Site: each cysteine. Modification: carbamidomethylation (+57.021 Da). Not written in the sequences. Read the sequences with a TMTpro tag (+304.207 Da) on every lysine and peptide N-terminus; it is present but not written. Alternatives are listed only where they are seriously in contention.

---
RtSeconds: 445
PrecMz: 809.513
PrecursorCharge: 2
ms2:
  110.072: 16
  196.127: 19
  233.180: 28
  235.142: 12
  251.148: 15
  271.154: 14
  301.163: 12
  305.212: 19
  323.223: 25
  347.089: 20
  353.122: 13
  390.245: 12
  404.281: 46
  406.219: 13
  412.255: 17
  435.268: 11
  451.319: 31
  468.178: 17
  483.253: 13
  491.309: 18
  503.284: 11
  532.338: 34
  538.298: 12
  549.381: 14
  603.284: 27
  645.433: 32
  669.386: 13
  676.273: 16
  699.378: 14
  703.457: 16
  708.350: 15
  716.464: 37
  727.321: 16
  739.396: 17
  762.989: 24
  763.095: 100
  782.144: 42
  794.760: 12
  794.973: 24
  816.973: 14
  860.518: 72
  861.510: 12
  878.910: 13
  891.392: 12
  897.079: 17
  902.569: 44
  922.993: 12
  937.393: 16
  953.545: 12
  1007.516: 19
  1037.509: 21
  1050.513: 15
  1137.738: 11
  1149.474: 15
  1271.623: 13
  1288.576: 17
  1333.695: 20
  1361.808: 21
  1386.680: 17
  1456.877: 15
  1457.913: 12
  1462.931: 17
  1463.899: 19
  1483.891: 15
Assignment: VQLISGPPAK
Assignment confidence: very strong
Formula: C62[13C]14H130N14[15N]4O19 | Theoretical neutral mass: 1617.0111 Da | Bonds covered: 6 of 9 | Observed mass: 1617.011 Da
Peaks accounted for: 305.21 [tag ion]; 404.28 [b1]; 451.32 [y1]; 532.34 [b2]; 645.43 [b3]; 716.46 [y4]; 860.52 [y6]; 902.57 [b6]

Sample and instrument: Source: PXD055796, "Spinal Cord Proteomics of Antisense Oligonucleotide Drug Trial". Source organism: Homo sapiens. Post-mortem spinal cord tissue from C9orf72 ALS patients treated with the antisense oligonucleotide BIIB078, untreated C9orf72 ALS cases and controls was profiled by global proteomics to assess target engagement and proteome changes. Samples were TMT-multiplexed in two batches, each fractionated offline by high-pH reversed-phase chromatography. The sample: run type: fraction series; material: spinal cord tissue; extract: high-pH reversed-phase peptide fraction; fraction: 28. The digest was prepared with trypsin. Fragmentation by HCD; spectra measured on Orbitrap Astral.